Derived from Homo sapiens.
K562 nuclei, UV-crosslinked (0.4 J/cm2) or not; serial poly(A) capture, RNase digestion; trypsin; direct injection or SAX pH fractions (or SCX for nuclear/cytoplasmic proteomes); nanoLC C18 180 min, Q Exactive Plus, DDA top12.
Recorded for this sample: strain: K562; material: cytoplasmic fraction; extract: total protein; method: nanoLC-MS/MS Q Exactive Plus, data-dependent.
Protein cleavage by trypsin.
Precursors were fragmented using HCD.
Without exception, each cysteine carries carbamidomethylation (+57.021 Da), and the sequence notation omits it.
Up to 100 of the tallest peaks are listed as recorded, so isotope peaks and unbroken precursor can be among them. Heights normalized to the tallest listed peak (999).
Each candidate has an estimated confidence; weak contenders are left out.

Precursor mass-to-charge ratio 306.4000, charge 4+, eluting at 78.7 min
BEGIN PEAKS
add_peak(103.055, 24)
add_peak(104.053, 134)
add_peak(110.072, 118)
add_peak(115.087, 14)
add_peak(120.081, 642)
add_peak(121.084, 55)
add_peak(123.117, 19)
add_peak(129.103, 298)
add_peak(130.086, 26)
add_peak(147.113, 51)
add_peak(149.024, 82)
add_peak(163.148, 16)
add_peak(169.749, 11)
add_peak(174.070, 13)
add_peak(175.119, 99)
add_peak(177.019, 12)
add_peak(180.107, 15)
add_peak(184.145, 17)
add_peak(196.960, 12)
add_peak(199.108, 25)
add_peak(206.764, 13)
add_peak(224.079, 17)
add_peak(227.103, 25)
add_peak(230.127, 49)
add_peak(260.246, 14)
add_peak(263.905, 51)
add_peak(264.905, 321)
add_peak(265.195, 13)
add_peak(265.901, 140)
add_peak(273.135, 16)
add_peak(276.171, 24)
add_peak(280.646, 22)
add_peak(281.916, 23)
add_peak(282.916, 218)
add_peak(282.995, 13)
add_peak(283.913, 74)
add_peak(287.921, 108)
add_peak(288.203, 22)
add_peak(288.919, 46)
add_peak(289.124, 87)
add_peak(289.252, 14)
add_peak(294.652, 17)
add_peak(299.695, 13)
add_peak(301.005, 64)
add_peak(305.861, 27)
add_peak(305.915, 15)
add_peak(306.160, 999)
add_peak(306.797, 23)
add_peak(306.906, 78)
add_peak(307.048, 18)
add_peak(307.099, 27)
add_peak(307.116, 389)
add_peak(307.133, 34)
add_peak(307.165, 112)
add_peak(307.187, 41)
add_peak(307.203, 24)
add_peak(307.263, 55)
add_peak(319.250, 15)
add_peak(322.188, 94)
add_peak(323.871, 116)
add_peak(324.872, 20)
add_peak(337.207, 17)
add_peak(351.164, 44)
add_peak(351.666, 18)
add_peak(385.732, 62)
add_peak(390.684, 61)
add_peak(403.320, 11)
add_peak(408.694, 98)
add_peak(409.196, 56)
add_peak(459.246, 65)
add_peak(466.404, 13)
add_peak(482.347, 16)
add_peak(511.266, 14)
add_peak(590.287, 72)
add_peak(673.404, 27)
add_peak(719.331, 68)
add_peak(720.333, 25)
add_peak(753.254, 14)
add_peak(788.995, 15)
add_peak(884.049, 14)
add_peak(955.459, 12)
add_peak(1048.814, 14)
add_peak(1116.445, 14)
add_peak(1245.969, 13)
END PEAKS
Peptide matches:
* FKMPEMHFR (confidence 90%)
Chemical formula: C56H83N15O12S2
Precursor mass error: -6.4 ppm
Cleavages seen: 7 of 8
Species: Homo sapiens
Order not fixed by the main ion series: F1-K2
What each peak is: y1 (175.12); y2 (322.19); y3 (459.25); y3^2 (230.13); y4 (590.29); y5 (719.33); y6^2 (408.69); b2 (276.17); y5-H2O^2 (351.16); imm(M) (104.05); imm(H) (110.07); imm(F) (120.08); imm(F) M+1 (121.08); y5-H2O^2 M+1 (351.67); y6^2 M+1 (409.20); y5 M+1 (720.33)